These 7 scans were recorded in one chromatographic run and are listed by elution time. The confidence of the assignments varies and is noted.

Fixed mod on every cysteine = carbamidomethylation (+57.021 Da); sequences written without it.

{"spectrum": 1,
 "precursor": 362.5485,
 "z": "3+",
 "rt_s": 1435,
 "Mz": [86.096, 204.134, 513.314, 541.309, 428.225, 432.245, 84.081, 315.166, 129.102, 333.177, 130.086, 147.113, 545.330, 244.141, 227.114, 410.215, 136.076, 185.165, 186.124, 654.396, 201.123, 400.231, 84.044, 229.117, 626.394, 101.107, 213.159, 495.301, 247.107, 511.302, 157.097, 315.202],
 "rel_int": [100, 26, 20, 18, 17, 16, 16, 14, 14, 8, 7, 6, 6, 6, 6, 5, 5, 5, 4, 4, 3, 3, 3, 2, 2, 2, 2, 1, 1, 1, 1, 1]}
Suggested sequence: SRPSIIVEGK [0.99]
Precursor error: -0.4 ppm
Stretches of unproven order: S1-R2, P3-S4
Peak labels: imm L/I (86.096), y2 (204.134), a5 (513.314), b5 (541.309), b4 (428.225), y4 (432.245), imm K-NH3 (84.081), y3-H2O (315.166), y1-H2O (129.102), y3 (333.177), y1-NH3 (130.086), y1 (147.113), y5 (545.330), b2 (244.141), b2-NH3 (227.114), b4-H2O (410.215), int(IV-CO) (185.165), y2-H2O (186.124), b6 (654.396), int(SI) (201.123), a4 (400.231), imm E-H2O (84.044), int(VE) (229.117), a6 (626.394), imm K (101.107), int(IV) (213.159)

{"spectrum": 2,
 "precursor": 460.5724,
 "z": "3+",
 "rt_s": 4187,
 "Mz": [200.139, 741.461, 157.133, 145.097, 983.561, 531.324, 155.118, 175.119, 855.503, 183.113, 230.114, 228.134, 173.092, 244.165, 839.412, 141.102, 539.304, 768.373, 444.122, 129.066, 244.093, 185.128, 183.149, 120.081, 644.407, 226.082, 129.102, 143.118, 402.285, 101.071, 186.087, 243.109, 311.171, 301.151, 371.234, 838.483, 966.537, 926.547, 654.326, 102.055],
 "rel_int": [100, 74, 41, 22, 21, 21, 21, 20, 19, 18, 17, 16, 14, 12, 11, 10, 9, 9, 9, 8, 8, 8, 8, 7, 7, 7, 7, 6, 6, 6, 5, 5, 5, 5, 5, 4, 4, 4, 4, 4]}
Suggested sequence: AIENLANDHNIR [0.99]
Precursor error: +0.0 ppm
Protein match: Transcription termination/antitermination protein NusG (nusG, P55976)
Stretches of unproven order: A1-I2, E3-L5, H9-I11
Peak labels: a2 (157.133), y1 (175.119), y7 (839.412), y4 (539.304), y6 (768.373), b2 (185.128), y5 (654.326), imm E (102.055)

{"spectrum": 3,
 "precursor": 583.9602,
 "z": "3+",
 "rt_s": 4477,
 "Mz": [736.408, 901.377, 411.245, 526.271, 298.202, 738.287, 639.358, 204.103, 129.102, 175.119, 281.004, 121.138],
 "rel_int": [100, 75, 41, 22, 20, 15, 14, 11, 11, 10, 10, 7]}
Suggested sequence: FGQHTSENIPIDHVR [0.65] or FGQHTSENIPLDHVR [0.25]
I/L variants: identical fragment masses.
Peak labels (top candidate): y6 (736.408), b8 (901.377), y3 (411.245), y4 (526.271), y5 (639.358), y1 (175.119)

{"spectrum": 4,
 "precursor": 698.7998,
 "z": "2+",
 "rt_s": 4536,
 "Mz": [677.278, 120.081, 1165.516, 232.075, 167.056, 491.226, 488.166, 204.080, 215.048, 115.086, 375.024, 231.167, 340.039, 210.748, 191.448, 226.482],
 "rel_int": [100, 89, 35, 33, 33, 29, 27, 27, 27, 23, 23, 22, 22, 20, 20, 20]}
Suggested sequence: ACFNNLADSNDR [0.90]
Precursor error: +0.9 ppm
Protein match: Phosphopentomutase (deoB, P56195)
Stretches of unproven order: A1-C2, F3-L6, A7-D8, S9-R12
Peak labels: y6 (677.278), imm F (120.081), y10 (1165.516), b2 (232.075), y4 (491.226), a2 (204.080)

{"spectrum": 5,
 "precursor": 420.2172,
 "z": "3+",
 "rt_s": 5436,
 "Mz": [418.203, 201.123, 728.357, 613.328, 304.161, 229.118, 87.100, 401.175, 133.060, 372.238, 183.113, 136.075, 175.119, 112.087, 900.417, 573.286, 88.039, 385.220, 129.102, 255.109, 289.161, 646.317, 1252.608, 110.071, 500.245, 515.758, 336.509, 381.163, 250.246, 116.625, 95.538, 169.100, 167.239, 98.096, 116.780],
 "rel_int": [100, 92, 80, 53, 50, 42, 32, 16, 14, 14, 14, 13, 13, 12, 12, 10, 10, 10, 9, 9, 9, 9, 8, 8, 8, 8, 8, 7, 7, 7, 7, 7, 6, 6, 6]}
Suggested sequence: IDIDRIDERN [0.99]
Precursor error: -1.2 ppm
Protein match: DNA-directed RNA polymerase subunit omega (rpoZ, P60325)
Stretches of unproven order: I3-R5, I6-D7
Peak labels: y3 (418.203), a2 (201.123), b5 (613.328), b2 (229.118), y3-NH3 (401.175), y1 (133.060), imm R-NH3 (112.087), y7-NH3 (900.417), y9++ (573.286), imm D (88.039), int(IDR) (385.220), y2 (289.161), y5 (646.317), int(DIDR) (500.245)

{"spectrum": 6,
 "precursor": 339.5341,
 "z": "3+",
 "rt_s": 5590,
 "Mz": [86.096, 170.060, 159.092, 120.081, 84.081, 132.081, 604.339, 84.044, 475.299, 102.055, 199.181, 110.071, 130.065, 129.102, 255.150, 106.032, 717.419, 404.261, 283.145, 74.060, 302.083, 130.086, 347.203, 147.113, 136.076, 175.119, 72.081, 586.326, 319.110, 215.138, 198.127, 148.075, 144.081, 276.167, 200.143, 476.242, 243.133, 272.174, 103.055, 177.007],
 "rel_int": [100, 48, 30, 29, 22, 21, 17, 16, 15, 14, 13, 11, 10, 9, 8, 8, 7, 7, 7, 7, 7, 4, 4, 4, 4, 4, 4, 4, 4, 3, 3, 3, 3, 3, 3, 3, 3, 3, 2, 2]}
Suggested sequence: WILEATRK [0.99]
Precursor error: -1.0 ppm
Protein match: Small ribosomal subunit protein uS7 (rpsG, P66609)
Stretches of unproven order: W1-I2, T6-R7
Peak labels: imm L/I (86.096), imm W (159.092), imm K-NH3 (84.081), y5 (604.339), imm E-H2O (84.044), y4 (475.299), imm E (102.055), y1-H2O (129.102), y6 (717.419), y3 (404.261), y1++ (74.060), y1-NH3 (130.086), y1 (147.113), y5-H2O (586.326), int(LE-CO) (215.138), int(LE) (243.133), a2 (272.174)

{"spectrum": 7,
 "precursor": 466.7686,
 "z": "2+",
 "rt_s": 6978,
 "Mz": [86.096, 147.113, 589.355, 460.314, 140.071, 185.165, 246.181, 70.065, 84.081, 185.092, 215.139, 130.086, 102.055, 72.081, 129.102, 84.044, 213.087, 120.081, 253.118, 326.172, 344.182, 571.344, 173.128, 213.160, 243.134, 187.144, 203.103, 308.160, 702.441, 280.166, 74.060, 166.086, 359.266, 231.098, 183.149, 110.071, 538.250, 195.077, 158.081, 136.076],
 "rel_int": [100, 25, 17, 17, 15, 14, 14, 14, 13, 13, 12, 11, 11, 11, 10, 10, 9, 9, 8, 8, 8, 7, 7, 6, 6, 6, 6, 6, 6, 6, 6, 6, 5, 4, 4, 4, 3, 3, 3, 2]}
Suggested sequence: ETLETLVK [0.99]
Precursor error: +0.0 ppm
Protein match: Bifunctional enzyme IspD/IspF (ispDF, A0AAE7PEU7)
Stretches of unproven order: E1-T2
Peak labels: imm L/I (86.096), y1 (147.113), y5 (589.355), y4 (460.314), int(LV-CO) (185.165), y2 (246.181), imm K-NH3 (84.081), int(TL) (215.139), y1-NH3 (130.086), a1 (102.055), imm V (72.081), y1-H2O (129.102), imm E-H2O (84.044), b2-H2O (213.087), b3-H2O (326.172), b3 (344.182), y5-H2O (571.344), int(LV) (213.160), int(LE) (243.134), int(TL-CO) (187.144), a2 (203.103), y6 (702.441), imm T (74.060), y3 (359.266), b2 (231.098)

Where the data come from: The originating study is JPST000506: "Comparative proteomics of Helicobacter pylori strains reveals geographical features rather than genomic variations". The study profiles the whole proteomes of 7 Helicobacter pylori strains by LC-MS/MS. It searches the data against a non-redundant tryptic peptide database built from 52 sequenced H. pylori genomes, so that strains without a sequenced genome can also be analysed. Strains are clustered by proteome profile and compared with genome-based clustering, and phosphorylation sites are identified. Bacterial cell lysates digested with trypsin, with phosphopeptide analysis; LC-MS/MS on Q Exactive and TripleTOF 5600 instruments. Proteins were digested with trypsin.